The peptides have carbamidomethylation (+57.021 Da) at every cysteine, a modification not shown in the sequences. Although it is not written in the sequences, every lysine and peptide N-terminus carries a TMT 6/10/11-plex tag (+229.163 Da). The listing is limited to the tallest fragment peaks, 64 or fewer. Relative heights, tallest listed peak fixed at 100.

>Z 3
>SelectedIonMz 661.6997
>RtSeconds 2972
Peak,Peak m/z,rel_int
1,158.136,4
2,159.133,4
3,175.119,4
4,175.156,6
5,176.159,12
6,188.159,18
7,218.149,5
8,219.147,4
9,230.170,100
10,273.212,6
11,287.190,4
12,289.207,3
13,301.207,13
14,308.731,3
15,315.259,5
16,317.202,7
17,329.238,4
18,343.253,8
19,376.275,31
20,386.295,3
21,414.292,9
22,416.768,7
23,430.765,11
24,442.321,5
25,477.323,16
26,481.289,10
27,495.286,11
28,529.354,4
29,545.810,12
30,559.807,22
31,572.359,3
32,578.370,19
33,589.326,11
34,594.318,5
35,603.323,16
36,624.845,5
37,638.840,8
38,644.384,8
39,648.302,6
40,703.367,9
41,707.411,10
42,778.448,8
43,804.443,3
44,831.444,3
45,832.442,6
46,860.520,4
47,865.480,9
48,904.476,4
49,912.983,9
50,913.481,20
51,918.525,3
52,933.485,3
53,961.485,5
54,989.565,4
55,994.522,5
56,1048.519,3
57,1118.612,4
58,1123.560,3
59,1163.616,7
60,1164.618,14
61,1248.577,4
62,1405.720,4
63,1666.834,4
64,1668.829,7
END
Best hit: GKSEEESAETTK (prob. 99%)
Modifications: only the fixed ones
Matched intensity: 51%
Cleavages seen: 9 of 11
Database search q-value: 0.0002
Source protein: ATP-dependent RNA helicase DDX18 (DDX18, Q9NVP1)
Location: 134-145
Organism: Homo sapiens
Observed mass: 1982.077 Da
Residues whose order the peaks leave open: K2-E4
Ion assignments: tag ion (230.170) | y1 (376.275) | b6 2+ (559.807) | y3 (578.370) | y2 (477.323) | b7 2+ (603.323) | b5 2+ (495.286) | b4 2+ (430.765) | y4 (707.411) | y6 (865.480) | b9 2+ (703.367) | y5 (778.448) | b8 2+ (638.840) | b7-H2O 2+ (594.318) | y7 (994.522) | b4 (860.520) | b6 (1118.612) | b1 (287.190) | b5 (989.565) | b9 (1405.720) | y8 (1123.560)

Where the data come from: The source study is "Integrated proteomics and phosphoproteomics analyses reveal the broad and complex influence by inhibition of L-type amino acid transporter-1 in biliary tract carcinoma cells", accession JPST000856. Sample species: Homo sapiens. Four biliary tract cancer cell lines were treated with the LAT1-specific inhibitor JPH203 to examine changes in protein expression and phosphorylation signalling. Treated and control samples of each cell line were labelled with tandem mass tags and analysed as whole proteome and as IMAC-enriched phosphoproteome, each labelled set split into several fractions. Conditions of this sample: strain: KKU-213; material: biliary tract cancer cells; extract: whole proteome. The digest was prepared with trypsin. Note that the instrument was Q Exactive.